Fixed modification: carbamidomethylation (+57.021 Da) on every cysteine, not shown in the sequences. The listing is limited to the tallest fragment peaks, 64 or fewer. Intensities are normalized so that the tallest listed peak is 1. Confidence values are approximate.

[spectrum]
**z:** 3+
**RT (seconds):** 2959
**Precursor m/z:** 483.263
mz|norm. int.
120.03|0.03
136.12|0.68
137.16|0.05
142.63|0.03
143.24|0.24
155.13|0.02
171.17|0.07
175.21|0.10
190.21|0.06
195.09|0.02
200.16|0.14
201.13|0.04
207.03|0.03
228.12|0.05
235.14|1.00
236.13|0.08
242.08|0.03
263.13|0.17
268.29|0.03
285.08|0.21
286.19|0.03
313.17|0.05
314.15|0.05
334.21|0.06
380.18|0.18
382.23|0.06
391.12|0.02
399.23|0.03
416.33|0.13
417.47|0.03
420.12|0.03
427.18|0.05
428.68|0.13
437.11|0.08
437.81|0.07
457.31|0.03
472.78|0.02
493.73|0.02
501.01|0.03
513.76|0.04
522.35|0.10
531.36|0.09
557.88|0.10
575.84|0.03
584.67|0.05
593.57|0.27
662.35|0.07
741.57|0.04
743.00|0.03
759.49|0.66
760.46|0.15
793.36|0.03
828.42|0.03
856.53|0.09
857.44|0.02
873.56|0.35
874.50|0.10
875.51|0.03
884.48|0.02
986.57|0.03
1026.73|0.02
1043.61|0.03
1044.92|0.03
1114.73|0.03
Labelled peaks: imm. Y at 136.12, y_1 at 175.21, a_2 at 235.14, b_2 at 263.13, b_3 at 334.21, y_6²⁺ at 380.18, y_3 at 416.33, y_3 isotope at 417.47, y_8²⁺ at 493.73, y_9²⁺ at 522.35, y_4 at 531.36, y_10²⁺ at 557.88, y_11²⁺ at 593.57, y_5 at 662.35, y_6 at 759.49, y_6 isotope at 760.46, y_7-NH3 at 856.53, y_7-NH3 isotope at 857.44, y_7 at 873.56, y_7 isotope at 874.50, y_8 at 986.57, y_9 at 1043.61, y_10 at 1114.73
Candidates: {"YVAAGINPMDLKR": 0.99}
Formula: C64H106N18O18S
Monoisotopic mass: 1446.7653 Da
Bonds covered: 10 of 12
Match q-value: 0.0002
Order not shown by the fragments: Y1-V2, L11-K12

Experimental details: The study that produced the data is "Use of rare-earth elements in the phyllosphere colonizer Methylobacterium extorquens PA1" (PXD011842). The sample was taken from Methylorubrum extorquens PA1. Recorded for this sample: strain: PA1; material: bacterial cells. Enzymatic digestion was performed using trypsin. Mass spectrometer: Orbitrap Fusion. Fragmentation method: HCD. Fragments were measured at unit resolution, so match them within 0.5 m/z.